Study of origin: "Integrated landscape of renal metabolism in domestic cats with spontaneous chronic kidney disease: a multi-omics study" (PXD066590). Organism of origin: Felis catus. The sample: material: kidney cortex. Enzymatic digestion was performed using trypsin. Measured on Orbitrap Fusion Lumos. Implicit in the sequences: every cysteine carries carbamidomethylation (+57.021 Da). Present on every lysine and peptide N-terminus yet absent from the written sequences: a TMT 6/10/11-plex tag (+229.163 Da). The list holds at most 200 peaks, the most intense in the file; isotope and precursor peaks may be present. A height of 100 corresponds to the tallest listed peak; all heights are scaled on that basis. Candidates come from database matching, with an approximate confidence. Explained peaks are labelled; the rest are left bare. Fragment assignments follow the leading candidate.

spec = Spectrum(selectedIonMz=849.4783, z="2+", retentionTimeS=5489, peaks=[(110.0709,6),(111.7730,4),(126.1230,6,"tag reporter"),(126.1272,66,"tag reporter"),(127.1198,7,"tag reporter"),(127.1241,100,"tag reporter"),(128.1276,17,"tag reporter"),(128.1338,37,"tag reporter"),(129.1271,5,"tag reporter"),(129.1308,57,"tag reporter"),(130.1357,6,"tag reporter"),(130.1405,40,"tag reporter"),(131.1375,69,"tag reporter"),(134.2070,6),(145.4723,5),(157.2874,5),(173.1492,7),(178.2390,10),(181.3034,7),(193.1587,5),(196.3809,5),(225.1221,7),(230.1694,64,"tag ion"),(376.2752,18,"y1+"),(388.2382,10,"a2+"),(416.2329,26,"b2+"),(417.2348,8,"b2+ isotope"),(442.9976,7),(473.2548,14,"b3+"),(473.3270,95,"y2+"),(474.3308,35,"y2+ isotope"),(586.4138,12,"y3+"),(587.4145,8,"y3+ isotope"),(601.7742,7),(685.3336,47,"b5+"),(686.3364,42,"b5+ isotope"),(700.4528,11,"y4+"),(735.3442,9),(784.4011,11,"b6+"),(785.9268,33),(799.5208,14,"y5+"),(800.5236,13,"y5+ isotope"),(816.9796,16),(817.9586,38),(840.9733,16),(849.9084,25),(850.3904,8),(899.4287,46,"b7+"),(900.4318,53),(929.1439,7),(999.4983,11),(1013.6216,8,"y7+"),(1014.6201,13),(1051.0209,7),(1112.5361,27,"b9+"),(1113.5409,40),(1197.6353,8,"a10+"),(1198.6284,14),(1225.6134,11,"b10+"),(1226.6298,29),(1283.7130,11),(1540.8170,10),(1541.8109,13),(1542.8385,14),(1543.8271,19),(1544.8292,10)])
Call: GEGPDVDVNLPK
Confidence: secure, 99%
Modifications: only the fixed ones | Elemental formula: C69[13C]8H126N16[15N]2O24 | Calculated monoisotopic mass: 1696.9401 Da | Share of listed intensity explained: 66% | Observed mass: 1696.942 Da | Order not fixed by the main ion series: G1-E2, P4-D5